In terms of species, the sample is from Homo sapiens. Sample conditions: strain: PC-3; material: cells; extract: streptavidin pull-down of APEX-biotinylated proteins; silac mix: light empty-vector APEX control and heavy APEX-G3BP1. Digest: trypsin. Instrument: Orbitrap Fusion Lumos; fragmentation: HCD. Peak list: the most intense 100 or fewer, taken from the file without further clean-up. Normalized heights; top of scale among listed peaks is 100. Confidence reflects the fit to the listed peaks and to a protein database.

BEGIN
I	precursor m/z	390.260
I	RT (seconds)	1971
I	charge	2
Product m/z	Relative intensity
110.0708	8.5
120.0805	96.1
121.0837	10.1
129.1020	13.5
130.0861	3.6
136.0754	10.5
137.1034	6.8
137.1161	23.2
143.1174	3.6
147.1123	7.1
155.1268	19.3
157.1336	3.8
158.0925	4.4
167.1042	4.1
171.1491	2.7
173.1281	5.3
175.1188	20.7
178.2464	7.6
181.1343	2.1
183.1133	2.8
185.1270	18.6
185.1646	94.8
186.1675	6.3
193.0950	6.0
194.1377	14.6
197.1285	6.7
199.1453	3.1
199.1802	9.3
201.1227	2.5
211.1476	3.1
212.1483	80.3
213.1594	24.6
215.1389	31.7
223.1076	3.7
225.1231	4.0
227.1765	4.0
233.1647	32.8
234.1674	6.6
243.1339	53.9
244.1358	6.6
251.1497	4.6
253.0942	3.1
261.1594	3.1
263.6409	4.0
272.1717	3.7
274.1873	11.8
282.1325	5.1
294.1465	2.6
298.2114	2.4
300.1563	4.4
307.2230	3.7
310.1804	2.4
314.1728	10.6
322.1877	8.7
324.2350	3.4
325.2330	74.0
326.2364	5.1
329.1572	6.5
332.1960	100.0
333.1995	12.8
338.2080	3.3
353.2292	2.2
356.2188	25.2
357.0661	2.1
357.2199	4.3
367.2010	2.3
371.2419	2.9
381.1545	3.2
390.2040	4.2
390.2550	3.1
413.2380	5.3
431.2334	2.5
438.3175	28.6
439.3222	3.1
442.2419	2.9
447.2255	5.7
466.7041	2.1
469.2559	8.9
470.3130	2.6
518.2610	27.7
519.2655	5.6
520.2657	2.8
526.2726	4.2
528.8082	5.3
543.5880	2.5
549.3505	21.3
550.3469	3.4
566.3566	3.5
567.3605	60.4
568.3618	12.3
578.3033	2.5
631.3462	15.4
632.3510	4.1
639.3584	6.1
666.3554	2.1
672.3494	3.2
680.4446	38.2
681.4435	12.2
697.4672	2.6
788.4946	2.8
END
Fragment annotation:
- 155.13: y1 +K(+8)
- 212.15: y2 +G
- 325.23: y3 +L
- 438.32: y4 +I
- 567.36: y5 +E
- 680.44: y6 +L
- 213.16: b2 +VL
- 137.12: y1-H2O
- 194.14: y2-H2O
- 307.22: y3-H2O
- 211.15: y4-NH3^2
- 549.35: y5-H2O
- 185.16: a2
- 338.21: LEI-H2O internal
- 356.22: LEI internal
- 413.24: EILG internal
- 186.17: a2 isotope
- 326.24: y3 isotope
- 357.22: LEI internal isotope
- 439.32: y4 isotope
- 568.36: y5 isotope
- 681.44: y6 isotope
Hits:
- VLEILGK(+8) (0.99)
Chemical formula: C30[13C]6H66N6[15N]2O10 | Bonds covered: 6 of 6 | Neutral mass: 778.505 Da